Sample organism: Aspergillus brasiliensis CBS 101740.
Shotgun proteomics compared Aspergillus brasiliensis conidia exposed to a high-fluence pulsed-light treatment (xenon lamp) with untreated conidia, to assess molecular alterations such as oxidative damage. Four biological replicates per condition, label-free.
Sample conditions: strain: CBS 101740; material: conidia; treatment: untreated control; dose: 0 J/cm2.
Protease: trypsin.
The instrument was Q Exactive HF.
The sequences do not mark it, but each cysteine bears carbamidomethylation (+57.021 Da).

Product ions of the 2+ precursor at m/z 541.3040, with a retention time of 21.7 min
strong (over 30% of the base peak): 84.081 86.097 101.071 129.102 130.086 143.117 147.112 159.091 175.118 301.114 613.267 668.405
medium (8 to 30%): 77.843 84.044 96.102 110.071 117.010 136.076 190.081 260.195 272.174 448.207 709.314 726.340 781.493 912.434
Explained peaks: y1-H2O (129.102), imm L/I (86.097), imm K-NH3 (84.081), y1-NH3 (130.086), y1 (147.112), imm Q (101.071), y6 (668.405), b3 (301.114), y2 (260.195), imm Q-NH3 (84.044), b7 (709.314), imm H (110.071), y7 (781.493)
Hits:
#1 DGQLHGTILK: confident, 99%
Molecular formula: C47H80N14O15
Calculated mass: 1080.5928 Da
Explained intensity: 59%
Bonds covered: 5 of 9
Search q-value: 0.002
Source protein: alpha-glucosidase (ASPBRDRAFT_130580, A0A1L9UCF5)
Protein positions: 71-80
Order taken from the database: D1-Q3, H5-T7